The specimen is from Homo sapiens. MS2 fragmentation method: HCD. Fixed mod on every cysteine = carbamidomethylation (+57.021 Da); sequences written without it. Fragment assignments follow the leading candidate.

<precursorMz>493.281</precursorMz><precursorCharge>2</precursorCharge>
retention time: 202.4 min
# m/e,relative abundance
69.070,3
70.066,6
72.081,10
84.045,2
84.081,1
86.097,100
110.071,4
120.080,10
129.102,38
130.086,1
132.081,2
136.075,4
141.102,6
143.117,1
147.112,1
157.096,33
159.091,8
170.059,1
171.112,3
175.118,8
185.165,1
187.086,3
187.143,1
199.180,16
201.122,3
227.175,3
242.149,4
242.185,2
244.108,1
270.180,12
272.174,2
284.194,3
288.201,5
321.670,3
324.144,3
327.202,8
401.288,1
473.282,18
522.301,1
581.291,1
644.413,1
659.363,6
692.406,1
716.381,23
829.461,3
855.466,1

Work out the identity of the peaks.
175.118 is y(1) | 288.201 is y(2) | 473.282 is y(4) | 659.363 is y(5) | 716.381 is y(6) | 829.461 is y(7) | 157.096 is b(1) | 270.180 is b(2) | 327.202 is b(3) | 321.670 is y(5)-NH3(2+) | 129.102 is a(1) | 242.185 is a(2) | 143.117 is internal IG-CO | 171.112 is internal IG | 242.149 is internal QI | 244.108 is internal GW | 84.045 is imm(Q-NH3) | 86.097 is imm(L/I) | 159.091 is imm(W)

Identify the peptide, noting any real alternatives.
[+43.0058]-LIGWGQIR - 99%